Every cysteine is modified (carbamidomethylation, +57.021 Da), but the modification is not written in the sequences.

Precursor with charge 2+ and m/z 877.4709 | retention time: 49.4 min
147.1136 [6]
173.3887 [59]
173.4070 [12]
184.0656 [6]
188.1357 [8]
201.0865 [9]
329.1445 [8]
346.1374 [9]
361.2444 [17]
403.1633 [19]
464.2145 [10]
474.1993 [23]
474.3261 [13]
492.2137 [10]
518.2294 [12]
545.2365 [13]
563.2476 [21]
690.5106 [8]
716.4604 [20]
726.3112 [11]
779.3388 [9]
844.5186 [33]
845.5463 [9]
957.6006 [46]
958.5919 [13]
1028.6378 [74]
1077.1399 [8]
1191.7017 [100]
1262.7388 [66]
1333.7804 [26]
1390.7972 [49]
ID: EAYGAAYALQELLTIK
Certainty: 0.99
Modified residues: none
Precursor error: -1.5 ppm
Share of listed intensity explained: 80%
Bonds covered: 12 of 15
Species: Ferrimicrobium acidiphilum
Precursor neutral mass: 1752.927 Da
Peptide ends: one end was not made by the enzyme
Assignments: {"y1": 147.1136, "y3": 361.2444, "y4": 474.3261, "y6": 716.4604, "y7": 844.5186, "y8": 957.6006, "y9": 1028.6378, "y10": 1191.7017, "y11": 1262.7388, "y12": 1333.7804, "y13": 1390.7972, "b2": 201.0865, "b5": 492.2137, "b6": 563.2476, "b7": 726.3112, "b3-H2O": 346.1374, "b4-H2O": 403.1633, "b5-H2O": 474.1993, "b6-H2O": 545.2365, "b8-H2O": 779.3388, "a5": 464.2145}

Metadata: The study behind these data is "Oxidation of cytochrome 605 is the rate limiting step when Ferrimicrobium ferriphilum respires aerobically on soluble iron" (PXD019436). This sample is of Ferrimicrobium acidiphilum DSM 19497 origin. Conditions of this sample: run type: fraction series; strain: DSM 19497; material: cells; fraction: basic reverse phase fraction 03. The sample was digested using trypsin. The instrument was Orbitrap Fusion, and the fragmentation method was HCD.